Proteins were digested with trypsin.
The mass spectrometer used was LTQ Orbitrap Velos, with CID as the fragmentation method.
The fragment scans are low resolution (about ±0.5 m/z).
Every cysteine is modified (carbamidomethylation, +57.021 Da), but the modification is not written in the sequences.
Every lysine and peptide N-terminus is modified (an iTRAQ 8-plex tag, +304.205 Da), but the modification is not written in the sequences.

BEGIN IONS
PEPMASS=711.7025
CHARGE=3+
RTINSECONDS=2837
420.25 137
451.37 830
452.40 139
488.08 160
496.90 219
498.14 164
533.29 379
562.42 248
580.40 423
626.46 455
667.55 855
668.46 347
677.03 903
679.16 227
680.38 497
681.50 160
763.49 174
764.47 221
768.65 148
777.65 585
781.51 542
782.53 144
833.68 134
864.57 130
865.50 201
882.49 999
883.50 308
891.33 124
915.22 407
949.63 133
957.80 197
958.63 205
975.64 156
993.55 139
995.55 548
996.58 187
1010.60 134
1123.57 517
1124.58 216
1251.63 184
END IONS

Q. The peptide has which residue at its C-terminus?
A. It is lysine (K).

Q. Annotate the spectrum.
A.
- b1, 420.25
- y1, 451.37
- y1 iso1, 452.40
- y6-H2O++, 496.90
- b2, 533.29
- b7++ or y2-H2O, 562.42
- y2, 580.40
- b8++ or y8++, 626.46
- y3, 667.55
- y3 iso1, 668.46
- b9++, 677.03
- b3, 680.38
- b3 iso1, 681.50
- y4-H2O, 763.49
- y4-NH3, 764.47
- b11-H2O++, 768.65
- b11++, 777.65
- y4, 781.51
- y4 iso1, 782.53
- y5-H2O or b5-H2O, 864.57
- y5-NH3, 865.50
- y5, 882.49
- y5 iso1, 883.50
- y6-NH3, 993.55
- b6, 995.55
- b6 iso1, 996.58
- y6, 1010.60
- b7, 1123.57
- b7 iso1, 1124.58
- b8 or y8, 1251.63

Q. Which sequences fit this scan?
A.
1) DIM(ox)SDLQQTNSEK (prob. 0.99)

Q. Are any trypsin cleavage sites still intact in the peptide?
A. Zero.

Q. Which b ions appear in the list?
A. b1, b2, b3, b6, b7, b9 and b11.

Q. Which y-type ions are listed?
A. y1, y2, y3, y4, y5 and y6.

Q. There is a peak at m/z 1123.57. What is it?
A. m/z 1123.57 represents b7, namely the first 7 residues (DIMSDLQ), charge 1+.